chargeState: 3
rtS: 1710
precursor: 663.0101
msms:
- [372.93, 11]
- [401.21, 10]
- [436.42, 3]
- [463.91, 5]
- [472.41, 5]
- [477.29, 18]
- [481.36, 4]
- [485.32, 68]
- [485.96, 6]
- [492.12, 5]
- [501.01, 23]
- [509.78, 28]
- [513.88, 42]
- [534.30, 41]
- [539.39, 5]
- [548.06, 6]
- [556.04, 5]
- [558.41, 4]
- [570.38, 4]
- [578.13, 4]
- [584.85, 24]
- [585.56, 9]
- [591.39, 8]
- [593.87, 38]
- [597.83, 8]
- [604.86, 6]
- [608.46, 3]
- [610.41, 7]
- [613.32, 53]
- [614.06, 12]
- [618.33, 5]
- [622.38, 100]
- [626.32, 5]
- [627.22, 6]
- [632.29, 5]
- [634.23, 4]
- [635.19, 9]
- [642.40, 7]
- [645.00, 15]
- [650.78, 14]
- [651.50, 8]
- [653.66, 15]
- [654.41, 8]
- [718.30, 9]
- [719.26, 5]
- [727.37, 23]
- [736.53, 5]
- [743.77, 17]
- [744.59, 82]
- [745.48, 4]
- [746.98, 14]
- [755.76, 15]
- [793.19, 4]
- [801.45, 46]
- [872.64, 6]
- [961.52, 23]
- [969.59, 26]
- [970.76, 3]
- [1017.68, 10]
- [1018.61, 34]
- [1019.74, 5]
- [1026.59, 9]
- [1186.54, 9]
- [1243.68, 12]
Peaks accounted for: y5 = 477.29, y6 = 534.30, y8 = 744.59, y8++ = 372.93, y9 = 801.45, y9++ = 401.21, y10 = 872.64, y11 = 969.59, y11++ = 485.32, y12 = 1026.59, y12++ = 513.88, y14++ = 597.83, y15++ = 626.32, b6 = 635.19, b7 = 736.53, b10 = 961.52, b10++ = 481.36, b11 = 1018.61, b11++ = 509.78, b12++ = 558.41, b13 = 1186.54, b13++ = 593.87, b14 = 1243.68, b14++ = 622.38, b17++ = 755.76, b6-NH3 = 618.33, b11-H2O++ = 501.01, b13-H2O++ = 584.85, b14-H2O++ = 613.32, b17-H2O++ = 746.98, b7-H2O or b16-H2O++ = 718.30, b16++ or y8-NH3 = 727.37, y8 isotope = 745.48, y11 isotope = 970.76, b11 isotope = 1019.74
Match: NGDR[Label:13C(6)]GETGPAGPAGPIGPAGAR[Label:13C(6)] (0.90)
Mods: a heavy SILAC label on R4 and a heavy SILAC label on R22 | Formula: C69[13C]12H131N29O29 | Precursor error: +0.7 ppm | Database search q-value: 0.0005 | Neutral mass: 1986.008 Da

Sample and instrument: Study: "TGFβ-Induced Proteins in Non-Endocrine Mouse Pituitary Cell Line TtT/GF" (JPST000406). The biological source of the sample is Mus musculus. Peptides were produced with trypsin as the protease. Acquired on LTQ Orbitrap. Fragments were measured at unit resolution, so match them within 0.5 m/z.